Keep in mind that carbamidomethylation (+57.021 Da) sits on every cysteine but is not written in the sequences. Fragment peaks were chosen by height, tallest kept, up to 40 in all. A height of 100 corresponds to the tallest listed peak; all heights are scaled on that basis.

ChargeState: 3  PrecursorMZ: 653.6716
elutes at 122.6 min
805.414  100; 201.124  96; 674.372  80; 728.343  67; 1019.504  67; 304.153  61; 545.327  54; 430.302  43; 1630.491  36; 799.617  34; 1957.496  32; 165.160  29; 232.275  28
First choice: DLADELALVDVMEDK[+42.0106]LK
Confidence in the match: moderate
Not ruled out: DLADELALVDVMEDKLK[+42.0106] (very low)
Neutral mass: 1957.993 Da
Peak assignments under the best match: a2 (201.124), y3 (430.302), y4 (545.327), y5 (674.372), b7 (728.343), y6 (805.414), y8 (1019.504)

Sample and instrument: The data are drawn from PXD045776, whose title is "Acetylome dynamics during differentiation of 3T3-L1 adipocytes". The sample was obtained from Mus musculus. Experimental condition: strain: 3T3-L1; material: differentiating adipocyte cells; extract: acetyl-lysine peptide immunoaffinity enrichment. The digesting enzyme was trypsin. The mass spectrometer used for acquisition was Q Exactive HF.